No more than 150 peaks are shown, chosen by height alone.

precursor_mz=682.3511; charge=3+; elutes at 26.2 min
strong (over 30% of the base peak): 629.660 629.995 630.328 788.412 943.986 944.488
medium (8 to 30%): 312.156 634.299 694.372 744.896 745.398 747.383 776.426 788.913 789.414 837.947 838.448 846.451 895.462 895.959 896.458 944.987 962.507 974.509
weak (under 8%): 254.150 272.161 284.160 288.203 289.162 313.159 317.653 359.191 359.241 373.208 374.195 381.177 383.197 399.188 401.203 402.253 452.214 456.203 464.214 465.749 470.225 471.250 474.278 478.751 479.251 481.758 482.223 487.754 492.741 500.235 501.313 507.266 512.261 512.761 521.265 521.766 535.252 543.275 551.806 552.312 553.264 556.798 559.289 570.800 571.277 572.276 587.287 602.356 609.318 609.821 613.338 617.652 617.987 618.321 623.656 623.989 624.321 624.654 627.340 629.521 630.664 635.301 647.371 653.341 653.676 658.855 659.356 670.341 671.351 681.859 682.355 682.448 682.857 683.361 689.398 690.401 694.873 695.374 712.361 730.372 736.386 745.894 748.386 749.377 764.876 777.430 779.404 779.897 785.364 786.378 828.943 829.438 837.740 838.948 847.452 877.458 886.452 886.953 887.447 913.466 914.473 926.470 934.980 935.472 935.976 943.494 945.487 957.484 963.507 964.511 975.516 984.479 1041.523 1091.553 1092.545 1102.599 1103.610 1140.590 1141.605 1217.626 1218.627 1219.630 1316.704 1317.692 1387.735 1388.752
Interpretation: SAPDVSTAVDKQVLC(cam)DALR, probability 0.99
Modifications: carbamidomethylation on C15
Molecular formula: C85H145N25O31S
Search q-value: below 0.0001
From protein: oxoglutarate dehydrogenase (succinyl-transferring) (sucA, Q1CZK3)
Protein's organism: Myxococcus xanthus
Observed mass: 2044.031 Da
Interpreted peaks: 254.150 (TAV-H2O internal), 272.161 (TAV internal), 288.203 (y2), 312.156 (PDV internal), 313.159 (PDV internal M+1), 317.653 (y5++), 359.191 (VSTA internal), 359.241 (y3), 374.195 (y6++), 399.188 (PDVS internal), 452.214 (b5-H2O), 470.225 (b5), 478.751 (y8-H2O++), 479.251 (y8-H2O++ M+1), 487.754 (y8++), 500.235 (PDVST internal), 551.806 (y9++), 552.312 (y9++ M+1), 609.318 (y10++), 609.821 (y10++ M+1), 629.660 (y17+++), 629.995 (y17+++ M+1), 630.328 (y17+++ M+2), 630.664 (y17+++ M+3), 634.299 (y5), 635.301 (y5 M+1), 653.341 (y18+++), 653.676 (y18+++ M+1), 658.855 (y11++), 659.356 (y11++ M+1), 682.355 (prec+++), 694.372 (y12++), 694.873 (y12++ M+1), 695.374 (y12++ M+2), 736.386 (y13-NH3++), 744.896 (y13++), 745.398 (y13++ M+1), 745.894 (y13++ M+2), 747.383 (y6), 748.386 (y6 M+1), 779.404 (y14-H2O++), 788.412 (y14++), 788.913 (y14++ M+1), 789.414 (y14++ M+2), 828.943 (y15-H2O++), 829.438 (y15-H2O++ M+1), 837.947 (y15++), 838.448 (y15++ M+1), 838.948 (y15++ M+2), 846.451 (y7), 847.452 (y7 M+1), 886.452 (y16-H2O++), 886.953 (y16-NH3++), 887.447 (y16-NH3++ M+1), 895.462 (y16++), 895.959 (y16++ M+1), 896.458 (y16++ M+2), 934.980 (y17-H2O++), 935.472 (y17-NH3++), 935.976 (y17-NH3++ M+1), 943.986 (y17++), 944.488 (y17++ M+1), 944.987 (y17++ M+2), 945.487 (y17++ M+3), 957.484 (y8-NH3), 974.509 (y8), 975.516 (y8 M+1), 1102.599 (y9), 1103.610 (y9 M+1), 1217.626 (y10), 1218.627 (y10 M+1), 1219.630 (y10 M+2), 1316.704 (y11), 1387.735 (y12)

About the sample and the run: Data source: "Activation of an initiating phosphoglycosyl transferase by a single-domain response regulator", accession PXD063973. Origin (species): Myxococcus xanthus DK 1622. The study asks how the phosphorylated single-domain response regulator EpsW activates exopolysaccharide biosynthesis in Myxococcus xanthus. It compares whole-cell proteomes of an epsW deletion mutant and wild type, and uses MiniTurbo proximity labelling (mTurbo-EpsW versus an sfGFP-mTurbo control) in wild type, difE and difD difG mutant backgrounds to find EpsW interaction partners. Conditions of this sample: strain: DK1622 background; material: cells. Proteolysis was carried out with trypsin. The spectra come from Orbitrap Exploris 480, and fragmentation was by HCD.